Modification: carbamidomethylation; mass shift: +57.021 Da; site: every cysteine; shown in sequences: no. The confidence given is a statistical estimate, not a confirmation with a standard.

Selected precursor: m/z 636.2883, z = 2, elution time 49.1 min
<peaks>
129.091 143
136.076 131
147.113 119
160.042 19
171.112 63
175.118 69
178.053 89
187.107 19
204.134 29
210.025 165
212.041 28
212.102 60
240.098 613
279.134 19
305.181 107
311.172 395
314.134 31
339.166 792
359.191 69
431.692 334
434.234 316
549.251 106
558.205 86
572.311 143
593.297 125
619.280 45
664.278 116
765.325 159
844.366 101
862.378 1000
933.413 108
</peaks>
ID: [-17.0265]-QQVAPTDDETGK
Probability correct: 99%
Formula: C52H82N14O23 | Calculated monoisotopic mass: 1270.5677 Da | Intensity explained: 76% | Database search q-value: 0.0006 | Source protein: Spectrin alpha chain, non-erythrocytic 1 (SPTAN1, Q13813) | Location: 958-969 | Taxon: Homo sapiens
Annotation: 147.113: y1, 171.112: int VA, 187.107: y2-NH3, 204.134: y2, 212.102: a2, 240.098: b2, 305.181: y3, 311.172: a3, 314.134: int PTD, 339.166: b3, 431.692: y8 2+, 549.251: y5, 558.205: int PTDDE, 664.278: y6, 765.325: y7, 844.366: y8-H2O, 862.378: y8, 933.413: y9

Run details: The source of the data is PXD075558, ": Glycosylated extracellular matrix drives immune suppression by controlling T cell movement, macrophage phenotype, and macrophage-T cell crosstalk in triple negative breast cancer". The sample analysed here came from Homo sapiens. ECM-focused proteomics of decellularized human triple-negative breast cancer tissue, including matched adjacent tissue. The peptides come from proteins digested with trypsin. Spectrometer: Q Exactive.